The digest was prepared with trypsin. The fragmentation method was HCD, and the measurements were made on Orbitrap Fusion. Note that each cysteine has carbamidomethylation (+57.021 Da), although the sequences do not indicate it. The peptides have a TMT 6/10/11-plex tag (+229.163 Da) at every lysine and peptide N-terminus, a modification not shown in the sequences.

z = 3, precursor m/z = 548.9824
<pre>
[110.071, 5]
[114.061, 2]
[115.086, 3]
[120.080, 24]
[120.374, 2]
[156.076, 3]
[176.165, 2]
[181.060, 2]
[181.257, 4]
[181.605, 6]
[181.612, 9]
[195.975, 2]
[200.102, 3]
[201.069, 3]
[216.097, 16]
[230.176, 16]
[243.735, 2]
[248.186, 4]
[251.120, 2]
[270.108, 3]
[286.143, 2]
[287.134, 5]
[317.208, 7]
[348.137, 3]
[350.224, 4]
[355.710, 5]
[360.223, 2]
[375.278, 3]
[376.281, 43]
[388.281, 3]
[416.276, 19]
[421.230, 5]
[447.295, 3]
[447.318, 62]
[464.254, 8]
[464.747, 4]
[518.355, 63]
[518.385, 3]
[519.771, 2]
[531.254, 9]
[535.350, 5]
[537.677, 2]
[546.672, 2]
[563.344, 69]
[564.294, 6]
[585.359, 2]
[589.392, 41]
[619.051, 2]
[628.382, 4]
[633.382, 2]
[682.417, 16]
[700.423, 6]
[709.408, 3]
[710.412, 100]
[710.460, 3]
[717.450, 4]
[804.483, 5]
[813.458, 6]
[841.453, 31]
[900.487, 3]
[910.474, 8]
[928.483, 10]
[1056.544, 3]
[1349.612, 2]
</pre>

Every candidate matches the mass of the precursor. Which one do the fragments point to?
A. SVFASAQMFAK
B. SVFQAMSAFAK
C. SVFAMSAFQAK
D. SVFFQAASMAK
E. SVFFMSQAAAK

Answer: E
Matched b and y ions stand at 5 for A, 5 for B, 5 for C, 6 for D and 13 for E.

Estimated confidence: confident
Assignments:
376.281 → y1+
447.318 → y2+
518.355 → y3+
589.392 → y4+
717.450 → y5+
804.483 → y6+
317.208 → b1+
416.276 → b2+
563.344 → b3+
710.412 → b4+
841.453 → b5+
928.483 → b6+
1056.544 → b7+
700.423 → y5-NH3+
910.474 → b6-H2O+
388.281 → a2+
535.350 → a3+
682.417 → a4+
813.458 → a5+
900.487 → a6+
120.080 → immonium F